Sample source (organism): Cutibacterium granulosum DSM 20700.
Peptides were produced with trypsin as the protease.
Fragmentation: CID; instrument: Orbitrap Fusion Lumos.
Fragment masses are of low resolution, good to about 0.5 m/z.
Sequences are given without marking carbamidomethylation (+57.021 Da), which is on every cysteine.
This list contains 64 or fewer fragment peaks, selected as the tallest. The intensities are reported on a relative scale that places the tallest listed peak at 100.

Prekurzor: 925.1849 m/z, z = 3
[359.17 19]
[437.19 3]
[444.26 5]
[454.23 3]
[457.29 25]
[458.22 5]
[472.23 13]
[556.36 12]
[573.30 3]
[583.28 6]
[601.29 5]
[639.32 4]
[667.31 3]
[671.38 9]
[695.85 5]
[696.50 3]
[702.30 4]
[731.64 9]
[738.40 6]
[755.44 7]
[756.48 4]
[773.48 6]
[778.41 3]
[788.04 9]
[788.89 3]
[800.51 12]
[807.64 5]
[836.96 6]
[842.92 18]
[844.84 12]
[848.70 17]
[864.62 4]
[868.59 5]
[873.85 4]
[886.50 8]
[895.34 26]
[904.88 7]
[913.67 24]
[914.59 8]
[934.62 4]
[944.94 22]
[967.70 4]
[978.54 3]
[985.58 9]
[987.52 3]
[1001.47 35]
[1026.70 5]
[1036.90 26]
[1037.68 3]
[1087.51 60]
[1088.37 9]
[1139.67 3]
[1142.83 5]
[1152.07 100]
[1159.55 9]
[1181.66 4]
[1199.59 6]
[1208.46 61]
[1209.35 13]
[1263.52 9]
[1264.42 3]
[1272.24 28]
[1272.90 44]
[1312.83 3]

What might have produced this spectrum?
TEQIETALVTLLAGGHLLLEDVPGVGK
Confidence: very strong, 99%

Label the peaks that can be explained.
m/z 359.17: b_3
m/z 454.23: b_4-H2O
m/z 457.29: y_5
m/z 458.22: y_5 M+1
m/z 472.23: b_4
m/z 556.36: y_6
m/z 573.30: a_5
m/z 583.28: b_5-H2O
m/z 601.29: b_5
m/z 667.31: y_13 2+
m/z 671.38: y_7
m/z 695.85: y_14 2+
m/z 702.30: b_6
m/z 731.64: y_15 2+
m/z 755.44: b_7-H2O
m/z 756.48: b_7-H2O M+1
m/z 773.48: b_7
m/z 788.04: y_16 2+
m/z 800.51: y_8
m/z 844.84: y_17 2+
m/z 848.70: y_25 3+
m/z 886.50: b_8
m/z 895.34: y_18 2+
m/z 913.67: y_9
m/z 914.59: y_9 M+1
m/z 944.94: y_19 2+
m/z 978.54: b_19-H2O 2+
m/z 985.58: b_9
m/z 987.52: b_19 2+
m/z 1001.47: y_20 2+
m/z 1026.70: y_10
m/z 1036.90: y_21 2+
m/z 1087.51: y_22 2+
m/z 1139.67: y_11
m/z 1152.07: y_23 2+
m/z 1159.55: b_22 2+
m/z 1181.66: b_11-H2O
m/z 1199.59: b_11
m/z 1208.46: y_24 2+
m/z 1272.24: y_25 2+
m/z 1312.83: b_12

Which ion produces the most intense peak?
The ion y_23 2+ gives the peak at m/z 1152.07; it corresponds to the last 23 residues (ETALVTLLAGGHLLLEDVPGVGK), charge 2+.